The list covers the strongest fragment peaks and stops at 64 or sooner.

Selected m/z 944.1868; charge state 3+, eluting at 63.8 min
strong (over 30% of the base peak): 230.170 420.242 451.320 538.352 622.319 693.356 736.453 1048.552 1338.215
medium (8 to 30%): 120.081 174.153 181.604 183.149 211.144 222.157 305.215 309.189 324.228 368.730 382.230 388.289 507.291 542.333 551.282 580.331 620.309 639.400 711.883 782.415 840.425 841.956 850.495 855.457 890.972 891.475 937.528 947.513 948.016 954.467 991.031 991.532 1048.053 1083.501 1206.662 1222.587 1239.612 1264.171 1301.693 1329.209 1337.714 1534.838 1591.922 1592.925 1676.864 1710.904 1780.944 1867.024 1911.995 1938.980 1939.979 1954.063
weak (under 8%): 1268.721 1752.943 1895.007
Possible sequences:
1. (tmtpro)-DMAAFNERPIIFALSNPTSK(tmtpro) (firm, 99%)
Mods: a TMTpro tag on the N-terminus and a TMTpro tag on K20
Chemical formula: C115[13C]14H206N28[15N]4O36S
Precursor mass error: +1.5 ppm
Share of listed intensity explained: 60%
Bonds covered: 17 of 19
From protein: NADP-dependent malic enzyme (Me1, P06801)
Location: 393-412
Protein's organism: Mus musculus
Assigned peaks: y1 = 451.320, y2 = 538.352, y3 = 639.400, y4 = 736.453, y4^2 = 368.730, y5 = 850.495, y6 = 937.528, y9 = 1268.721, b1 = 420.242, b2 = 551.282, b3 = 622.319, b4 = 693.356, b5 = 840.425, b6 = 954.467, b7 = 1083.501, b8 = 1239.612, b8^2 = 620.309, b12^2 = 855.457, b13 = 1780.944, b13^2 = 890.972, b14^2 = 947.513, b15^2 = 991.031, b16^2 = 1048.053, b8-NH3 = 1222.587, a13 = 1752.943, internal-PI-CO = 183.149, internal-PI = 211.144, internal-PII = 324.228, internal-PIIFA = 542.333, imm F = 120.081, tag ion = 305.215, b13^2 iso1 = 891.475, b14^2 iso1 = 948.016, b15^2 iso1 = 991.532, b16^2 iso1 = 1048.552

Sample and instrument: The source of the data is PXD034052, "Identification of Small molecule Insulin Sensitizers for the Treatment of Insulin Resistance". The specimen is from Mus musculus. Digestion enzyme: trypsin. Measured on Orbitrap Eclipse (HCD).